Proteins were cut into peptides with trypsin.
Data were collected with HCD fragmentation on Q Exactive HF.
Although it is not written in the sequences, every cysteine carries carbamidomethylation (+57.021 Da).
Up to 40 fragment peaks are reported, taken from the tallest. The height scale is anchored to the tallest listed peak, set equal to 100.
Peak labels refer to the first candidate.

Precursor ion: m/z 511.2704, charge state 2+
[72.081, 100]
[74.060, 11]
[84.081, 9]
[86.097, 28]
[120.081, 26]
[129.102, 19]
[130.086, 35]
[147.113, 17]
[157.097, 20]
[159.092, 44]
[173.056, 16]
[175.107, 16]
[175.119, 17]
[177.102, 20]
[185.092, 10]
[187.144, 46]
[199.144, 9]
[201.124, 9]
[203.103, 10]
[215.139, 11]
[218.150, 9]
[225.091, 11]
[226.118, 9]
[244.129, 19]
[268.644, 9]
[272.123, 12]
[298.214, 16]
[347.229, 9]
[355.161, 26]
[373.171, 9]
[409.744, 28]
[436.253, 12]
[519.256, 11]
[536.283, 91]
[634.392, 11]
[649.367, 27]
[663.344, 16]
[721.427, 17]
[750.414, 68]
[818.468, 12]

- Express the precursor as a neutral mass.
  From (m/z − 1.00728) × 2 we get 1020.526 Da.

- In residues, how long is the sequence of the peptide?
  Residues: 9.

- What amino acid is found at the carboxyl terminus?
  R (arginine).

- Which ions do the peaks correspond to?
  y1 +R 175.119, y4 +PTY 536.283, y4 2+ 268.644, y5 +L 649.367, y6 +T 750.414, b2 +DG 173.056, b3 +V 272.123, b4 +T 373.171, y4-NH3 519.256, b4-H2O 355.161, a3 244.129, int GV-CO 129.102, int GV 157.097, int TL-CO 187.144, int VT 201.124, int TL 215.139, imm. V 72.081, imm. T 74.060, imm. L/I 86.097

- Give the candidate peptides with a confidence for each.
  DGVTLPTYR, probability 0.99

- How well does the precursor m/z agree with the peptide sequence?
  The error is +2.2 ppm relative to the theoretical m/z of 511.2693.

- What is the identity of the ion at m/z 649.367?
  The peak at m/z 649.367 belongs to y5, i.e. the last 5 residues (LPTYR), charge 1+.